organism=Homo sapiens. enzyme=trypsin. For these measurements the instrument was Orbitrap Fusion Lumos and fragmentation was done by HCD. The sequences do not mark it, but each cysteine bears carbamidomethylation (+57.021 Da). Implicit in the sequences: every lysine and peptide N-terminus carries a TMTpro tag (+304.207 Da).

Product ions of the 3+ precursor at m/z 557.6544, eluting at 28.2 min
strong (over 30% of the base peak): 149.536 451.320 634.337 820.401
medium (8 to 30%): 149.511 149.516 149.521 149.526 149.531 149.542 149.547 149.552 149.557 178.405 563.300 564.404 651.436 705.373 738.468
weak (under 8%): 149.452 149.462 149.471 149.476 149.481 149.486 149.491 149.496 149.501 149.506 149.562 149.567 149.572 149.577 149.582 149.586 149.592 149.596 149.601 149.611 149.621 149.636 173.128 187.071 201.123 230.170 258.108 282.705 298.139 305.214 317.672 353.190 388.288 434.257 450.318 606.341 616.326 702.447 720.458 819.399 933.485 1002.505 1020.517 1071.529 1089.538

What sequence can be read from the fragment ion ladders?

The precursor, m/z 557.6544 with charge state 3+, has neutral mass 1669.941 Da.

y ladder, starting at 19.018 for water plus a proton, read from the C-terminus:
y1 451.320: +432.302 = K(+304.21)
y2 564.404: +113.084 = L/I
y3 651.436: +87.032 = S
y4 738.468: +87.032 = S
Last y ion to whole peptide (MH+): 932.48 = an unassigned stretch

b ions: N-terminus first, starting mass one proton (1.007):
b1 434.257: +433.250 = E with the terminal +304.21
b2 563.300: +129.043 = E
b3 634.337: +71.037 = A
b4 705.373: +71.036 = A
b5 820.401: +115.028 = D
b6 933.485: +113.084 = L/I
b7 1020.517: +87.032 = S
What remains between the final b ion and the whole peptide (MH+, less water)? 632.42 = an unassigned stretch

matched_peptide = EEAADLSSLK; calculated_mass = 1669.938 Da. The ladders do not distinguish L from I.

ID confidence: 99%
Ions assigned:
173.128: internal-LS-CO
187.071: internal-AD
201.123: internal-LS
258.108: internal-AAD
282.705: y2^2
305.214: tag ion
434.257: b1
451.320: y1
563.300: b2
564.404: y2
606.341: a3
616.326: b3-H2O
634.337: b3
651.436: y3
705.373: b4
720.458: y4-H2O
738.468: y4
820.401: b5
933.485: b6
1002.505: b7-H2O
1020.517: b7
1089.538: b8-H2O